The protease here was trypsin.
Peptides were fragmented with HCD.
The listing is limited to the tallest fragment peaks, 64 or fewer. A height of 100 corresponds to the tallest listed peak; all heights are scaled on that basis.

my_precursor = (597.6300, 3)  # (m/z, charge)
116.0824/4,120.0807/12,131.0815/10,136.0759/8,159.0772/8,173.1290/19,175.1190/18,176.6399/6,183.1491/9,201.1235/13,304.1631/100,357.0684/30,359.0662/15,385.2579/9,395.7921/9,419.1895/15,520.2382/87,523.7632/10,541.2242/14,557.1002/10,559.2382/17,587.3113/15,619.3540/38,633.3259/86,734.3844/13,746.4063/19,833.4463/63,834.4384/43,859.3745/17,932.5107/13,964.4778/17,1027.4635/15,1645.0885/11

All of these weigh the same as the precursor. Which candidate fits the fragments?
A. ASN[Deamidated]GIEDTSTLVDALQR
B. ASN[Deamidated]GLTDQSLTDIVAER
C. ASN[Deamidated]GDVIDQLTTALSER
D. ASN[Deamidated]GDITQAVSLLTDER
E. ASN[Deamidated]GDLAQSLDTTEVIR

D. How many b and y ions match? 2 for A, 3 for B, 3 for C, 11 for D and 4 for E.

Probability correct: 0.98
Assignments: y1 at 175.1190, y2 at 304.1631, y3 at 419.1895, y4 at 520.2382, y5 at 633.3259, y6 at 746.4063, y7 at 833.4463, y8 at 932.5107, b2 at 159.0772, b6 at 559.2382, b9 at 859.3745, b6-H2O at 541.2242, b11-H2O at 1027.4635, a2 at 131.0815, internal-SL-CO at 173.1290, internal-SL at 201.1235